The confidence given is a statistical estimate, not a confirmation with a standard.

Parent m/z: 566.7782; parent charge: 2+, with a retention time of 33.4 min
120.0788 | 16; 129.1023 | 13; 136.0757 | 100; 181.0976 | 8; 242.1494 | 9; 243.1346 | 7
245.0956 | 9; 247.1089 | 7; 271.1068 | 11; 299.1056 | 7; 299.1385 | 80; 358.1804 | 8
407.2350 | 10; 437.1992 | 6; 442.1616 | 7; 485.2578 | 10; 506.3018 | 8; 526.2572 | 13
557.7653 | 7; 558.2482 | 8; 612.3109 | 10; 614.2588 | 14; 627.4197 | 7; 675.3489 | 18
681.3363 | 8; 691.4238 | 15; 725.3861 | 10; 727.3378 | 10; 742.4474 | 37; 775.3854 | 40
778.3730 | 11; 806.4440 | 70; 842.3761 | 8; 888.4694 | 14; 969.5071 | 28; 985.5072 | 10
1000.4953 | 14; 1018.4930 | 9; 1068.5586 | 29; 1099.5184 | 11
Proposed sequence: M[Oxidation]PYLSHQQL
Conf.: 99%
Intensity explained: 28%
Bonds covered: 5 of 8
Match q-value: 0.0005
Source protein: Double-stranded RNA-binding protein Staufen homolog 1 (STAU1, O95793)
Protein positions: 405-413
Residues the ladder does not order: S5-Q7, Q8-L9
Annotation: 136.0757 imm(Y), 181.0976 b2-CH4SO, 242.1494 y2-H2O, 243.1346 y2-NH3, 245.0956 b2, 437.1992 b7 2+, 557.7653 parent-H2O 2+, 612.3109 y5, 681.3363 b6-CH4SO, 725.3861 y6, 888.4694 y7, 985.5072 y8
Further peaks fit a co-eluting peptide: YYDGKVM[Oxidation]KL, charge 2, m/z 566.79; its peaks: 407.2350 y3, 442.1616 b3, 506.3018 y4, 806.4440 y7, 969.5071 y8

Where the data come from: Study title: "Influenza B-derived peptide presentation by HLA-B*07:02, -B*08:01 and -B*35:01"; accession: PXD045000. The sample was obtained from Homo sapiens. Conditions of this sample: strain: C1R.B*35:01; material: B-lymphoblastoid cells; genotype: transfected with HLA-B*35:01; treatment: uninfected; extract: HLA class I peptides immunopurified with W6/32 antibody; fraction: pool 7. The peptides were analyzed without enzymatic digestion. MS/MS acquired on Q Exactive.